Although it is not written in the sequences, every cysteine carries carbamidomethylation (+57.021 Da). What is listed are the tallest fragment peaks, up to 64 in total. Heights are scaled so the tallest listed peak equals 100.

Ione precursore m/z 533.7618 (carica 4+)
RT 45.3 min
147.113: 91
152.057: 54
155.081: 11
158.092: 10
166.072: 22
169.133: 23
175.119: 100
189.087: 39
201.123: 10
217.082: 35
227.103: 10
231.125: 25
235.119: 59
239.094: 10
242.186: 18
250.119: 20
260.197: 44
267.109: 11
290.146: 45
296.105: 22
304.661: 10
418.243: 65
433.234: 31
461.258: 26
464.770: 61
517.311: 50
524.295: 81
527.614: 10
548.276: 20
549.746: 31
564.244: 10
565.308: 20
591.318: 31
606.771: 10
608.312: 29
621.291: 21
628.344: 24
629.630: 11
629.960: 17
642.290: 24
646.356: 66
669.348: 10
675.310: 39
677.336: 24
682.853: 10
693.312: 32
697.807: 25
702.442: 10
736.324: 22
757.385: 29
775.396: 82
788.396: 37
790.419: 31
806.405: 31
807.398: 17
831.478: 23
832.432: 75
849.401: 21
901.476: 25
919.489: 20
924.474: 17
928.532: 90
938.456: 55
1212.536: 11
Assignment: (+43.01)-GIKHELQANCYEEVKDR
Reliability: high, 99%
Modified residues: carbamylation on the N-terminus
Monoisotopic mass: 2131.0117 Da
From protein: Cofilin-1 (CFL1, P23528)
Organism: Homo sapiens
Measured neutral mass: 2131.018 Da
Labelled peaks:
mz,ion
175.119,y1
290.146,y2
418.243,y3
517.311,y4
646.356,y5
775.396,y6
938.456,y7
549.746,y8 2+
1212.536,y9
606.771,y9 2+
642.290,y10 2+
608.312,b5
304.661,b5 2+
158.092,y1-NH3
628.344,y5-H2O
757.385,y6-H2O
697.807,y11-NH3 2+
461.258,b4-H2O
832.432,b7-NH3

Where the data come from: Taxon: Homo sapiens. Conditions of this sample: material: saphenous vein tissue; clinical group: varicose vein; extract: 0.5 M NaCl extract. The method of fragmentation was HCD.